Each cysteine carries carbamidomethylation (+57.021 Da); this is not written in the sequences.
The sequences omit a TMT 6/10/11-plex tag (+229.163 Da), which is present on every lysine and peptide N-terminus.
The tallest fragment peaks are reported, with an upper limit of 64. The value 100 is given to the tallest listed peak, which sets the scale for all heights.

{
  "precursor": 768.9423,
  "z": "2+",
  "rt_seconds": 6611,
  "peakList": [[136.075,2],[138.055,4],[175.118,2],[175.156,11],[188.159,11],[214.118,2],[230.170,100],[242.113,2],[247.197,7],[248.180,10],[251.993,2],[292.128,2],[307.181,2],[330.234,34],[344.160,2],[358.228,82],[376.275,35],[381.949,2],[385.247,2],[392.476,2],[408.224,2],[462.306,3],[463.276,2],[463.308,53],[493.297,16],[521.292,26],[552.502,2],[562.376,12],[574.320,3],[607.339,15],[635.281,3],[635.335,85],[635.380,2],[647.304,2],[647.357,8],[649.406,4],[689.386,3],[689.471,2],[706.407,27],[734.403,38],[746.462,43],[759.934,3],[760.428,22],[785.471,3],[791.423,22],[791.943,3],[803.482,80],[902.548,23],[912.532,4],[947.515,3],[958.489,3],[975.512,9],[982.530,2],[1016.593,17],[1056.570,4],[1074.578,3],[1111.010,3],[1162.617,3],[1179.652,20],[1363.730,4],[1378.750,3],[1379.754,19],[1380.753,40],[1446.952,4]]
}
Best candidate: QYNVGPSVSK
Estimated probability: 0.99
Mods: only the fixed ones
Chemical formula: C63[13C]8H115N15[15N]2O20
Monoisotopic mass: 1535.8713 Da
Precursor mass error: -0.8 ppm
Matched intensity: 82%
Backbone bonds with an ion: 9 of 9
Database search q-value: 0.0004
Protein match: Fibronectin (FN1, P02751)
Organism: Homo sapiens
Neutral mass: 1535.870 Da
Residues the ladder does not order: none
Fragment annotation: intact tag = 230.170 | b3 = 635.335 | b1 = 358.228 | y6 = 803.482 | y2 = 463.308 | y5 = 746.462 | b4 = 734.403 | y1 = 376.275 | a1 = 330.234 | a4 = 706.407 | b2 = 521.292 | y7 = 902.548 | b5 = 791.423 | p-NH3^2+ = 760.428 | y9 = 1179.652 | y8 = 1016.593 | a2 = 493.297 | a3 = 607.339 | y3 = 562.376 | b7 = 975.512 | b8-H2O = 1056.570 | y4 = 649.406 | b8 = 1074.578 | p-H2O^2+ = 759.934 | y6-H2O = 785.471 | b7-NH3 = 958.489 | a7 = 947.515 | imm(Y) = 136.075 | GPS internal = 242.113 | NV internal = 214.118

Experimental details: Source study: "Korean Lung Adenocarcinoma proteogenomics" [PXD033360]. The analysed material came from Homo sapiens. Recorded for this sample: material: lung tissue; clinical group: never-smoker lung adenocarcinoma without EGFR or ALK alteration; extract: tryptic peptides, high-pH reversed-phase fraction, global proteome; fraction: 2. Proteins were proteolysed with trypsin. The spectra come from Q Exactive, and fragmentation was by HCD.